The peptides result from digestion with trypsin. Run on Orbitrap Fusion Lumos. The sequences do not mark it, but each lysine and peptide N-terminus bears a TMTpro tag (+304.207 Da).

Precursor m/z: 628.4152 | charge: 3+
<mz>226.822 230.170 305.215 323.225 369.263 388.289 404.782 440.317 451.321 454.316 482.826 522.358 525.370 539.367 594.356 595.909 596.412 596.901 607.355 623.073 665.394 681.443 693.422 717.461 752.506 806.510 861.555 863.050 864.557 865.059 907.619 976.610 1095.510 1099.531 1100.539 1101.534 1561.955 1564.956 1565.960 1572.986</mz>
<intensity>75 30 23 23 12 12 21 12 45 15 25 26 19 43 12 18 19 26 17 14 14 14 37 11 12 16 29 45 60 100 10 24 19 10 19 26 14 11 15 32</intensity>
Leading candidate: KAVGLLGNAK [99%]
Formula: C67[13C]21H154N16[15N]6O21 | Calculated mass: 1882.2186 Da | Cleavages seen: 8 of 9
Peak assignments: {"305.215": "cleaved tag", "369.263": "b1 2+", "404.782": "b2 2+", "451.321": "y1", "454.316": "b3 2+", "482.826": "b4 2+", "522.358": "y2", "539.367": "b5 2+", "595.909": "b6 2+", "596.412": "b6 2+ isotope", "681.443": "b8 2+", "693.422": "y4", "806.510": "y5", "907.619": "b3", "976.610": "y7"}